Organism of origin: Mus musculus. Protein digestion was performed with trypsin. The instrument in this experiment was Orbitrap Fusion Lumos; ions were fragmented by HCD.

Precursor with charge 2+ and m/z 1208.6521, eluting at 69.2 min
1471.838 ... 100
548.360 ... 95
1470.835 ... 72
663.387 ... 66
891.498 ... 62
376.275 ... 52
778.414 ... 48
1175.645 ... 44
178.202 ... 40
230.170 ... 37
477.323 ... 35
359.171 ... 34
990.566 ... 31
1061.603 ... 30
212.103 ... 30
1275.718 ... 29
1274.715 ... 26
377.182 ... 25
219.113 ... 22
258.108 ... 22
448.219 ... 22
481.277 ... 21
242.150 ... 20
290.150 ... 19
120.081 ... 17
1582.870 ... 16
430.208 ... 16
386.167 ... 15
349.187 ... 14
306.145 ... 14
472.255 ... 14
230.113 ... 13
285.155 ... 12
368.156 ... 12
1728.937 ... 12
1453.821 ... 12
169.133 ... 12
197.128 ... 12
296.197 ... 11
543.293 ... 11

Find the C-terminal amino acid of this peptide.
K (lysine).

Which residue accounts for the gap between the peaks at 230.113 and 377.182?
Delta = 147.069; match: phenylalanine (F) (residue mass 147.068).

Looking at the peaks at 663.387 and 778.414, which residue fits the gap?
The distance between the peaks is 115.027, which fits the residue mass of aspartate (D), 115.027.

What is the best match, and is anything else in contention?
ASAFALQEQPVVNAVIDDATK[TMT6plex]
Match confidence: 0.99

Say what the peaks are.
1471.838 = y12 isotope | 548.360 = y3 | 1470.835 = y12 | 663.387 = y4 | 891.498 = y6 | 376.275 = y1 | 778.414 = y5 | 1175.645 = y9 | 230.170 = tag ion | 477.323 = y2 | 359.171 = b4-H2O | 990.566 = y7 | 1061.603 = y8 | 212.103 = b3-H2O | 1275.718 = y10 isotope | 1274.715 = y10 | 377.182 = b4 | 219.113 = AF internal | 258.108 = QE internal | 448.219 = b5 | 481.277 = PVVNA internal | 242.150 = LQ internal | 290.150 = AFA internal | 120.081 = F immonium | 430.208 = b5-H2O | 386.167 = QEQ internal | 349.187 = a4 | 306.145 = SAF internal | 230.113 = b3 | 285.155 = VNA internal | 368.156 = QEQ-H2O internal | 1453.821 = y12-NH3 | 169.133 = PV-CO internal | 197.128 = PV internal | 296.197 = PVV internal | 543.293 = b6-H2O

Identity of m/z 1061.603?
For m/z 1061.603, the assignment is y8: the last 8 residues (AVIDDATK), charge 1+.

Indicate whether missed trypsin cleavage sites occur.
No, none.

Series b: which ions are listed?
b3, b4 and b5.